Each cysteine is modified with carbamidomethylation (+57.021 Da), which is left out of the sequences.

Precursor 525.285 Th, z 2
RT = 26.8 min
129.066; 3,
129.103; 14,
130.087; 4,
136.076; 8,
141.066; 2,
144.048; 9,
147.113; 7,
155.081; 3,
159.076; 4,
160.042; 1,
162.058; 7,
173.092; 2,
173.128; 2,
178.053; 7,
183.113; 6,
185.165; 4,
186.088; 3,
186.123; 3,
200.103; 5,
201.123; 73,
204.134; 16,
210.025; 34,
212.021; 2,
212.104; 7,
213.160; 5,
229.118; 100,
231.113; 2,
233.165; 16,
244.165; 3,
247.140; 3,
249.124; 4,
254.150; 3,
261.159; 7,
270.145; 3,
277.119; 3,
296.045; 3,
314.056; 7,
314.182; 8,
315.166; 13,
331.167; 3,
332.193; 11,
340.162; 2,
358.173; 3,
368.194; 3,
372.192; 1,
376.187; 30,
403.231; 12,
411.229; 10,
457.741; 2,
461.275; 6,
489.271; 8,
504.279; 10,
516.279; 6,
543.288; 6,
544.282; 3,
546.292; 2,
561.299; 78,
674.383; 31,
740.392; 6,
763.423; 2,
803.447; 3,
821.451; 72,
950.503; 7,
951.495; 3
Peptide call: VEFLGTAQGK, probability 99%
Modified residues: none
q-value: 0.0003
Protein match: Small ribosomal subunit protein eS28 (rps28, Q54MZ5)
Species: Dictyostelium discoideum
Observed mass: 1048.555 Da
Marked peaks:
mz,ion
129.10,y1-H2O
130.09,y1-NH3
141.07,internal-GT-H2O
147.11,y1
155.08,internal-TA-H2O
159.08,internal-GT
173.09,internal-TA
186.09,internal-QG
186.12,y2-H2O
200.10,internal-AQ
201.12,a2
204.13,y2
229.12,b2
233.17,internal-FL-CO
249.12,internal-EF-CO
261.16,internal-FL
277.12,internal-EF
314.18,y3-H2O
315.17,y3-NH3
332.19,y3
358.17,b3-H2O
376.19,b3
403.23,y4
411.23,y8²⁺
461.28,a4
489.27,b4
504.28,y5
516.28,p-H2O²⁺
543.29,y6-H2O
546.29,b5
561.30,y6
674.38,y7
803.45,y8-H2O
821.45,y8
950.50,y9

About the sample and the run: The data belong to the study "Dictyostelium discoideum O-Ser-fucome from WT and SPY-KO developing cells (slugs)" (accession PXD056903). Taxonomy: Dictyostelium discoideum. Conditions of this sample: strain: AX3; genotype: wild type; treatment: immunoprecipitation with anti-O-Ser-fucose antibody; extract: anti-FOS immunoprecipitate. Proteolytic enzyme: trypsin. Data were collected with HCD fragmentation on Q Exactive Plus.